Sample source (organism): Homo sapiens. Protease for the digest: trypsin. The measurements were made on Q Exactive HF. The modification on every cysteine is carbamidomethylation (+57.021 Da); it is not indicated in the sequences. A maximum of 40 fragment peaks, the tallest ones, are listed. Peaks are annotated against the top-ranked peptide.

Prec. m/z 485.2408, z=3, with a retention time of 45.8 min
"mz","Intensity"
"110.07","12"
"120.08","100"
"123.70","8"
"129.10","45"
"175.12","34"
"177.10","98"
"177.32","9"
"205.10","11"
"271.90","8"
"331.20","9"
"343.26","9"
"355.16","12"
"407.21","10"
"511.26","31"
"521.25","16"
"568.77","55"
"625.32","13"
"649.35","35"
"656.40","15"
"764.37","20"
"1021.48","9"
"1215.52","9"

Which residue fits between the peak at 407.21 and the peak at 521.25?
The residue matching the gap of 114.04 is asparagine (N), residue mass 114.04.

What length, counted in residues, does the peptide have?
It has 13 residues.

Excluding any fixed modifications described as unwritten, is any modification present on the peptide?
No.

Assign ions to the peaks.
175.12 y1, 407.21 y3, 521.25 y4, 649.35 y5, 764.37 y6, 511.26 y9^2, 568.77 y10^2, 625.32 y11^2, 205.10 b2, 177.10 a2, 120.08 F immonium

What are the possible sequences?
GFLDGSLDKNMTR [confident, 99%]

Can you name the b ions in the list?
b2.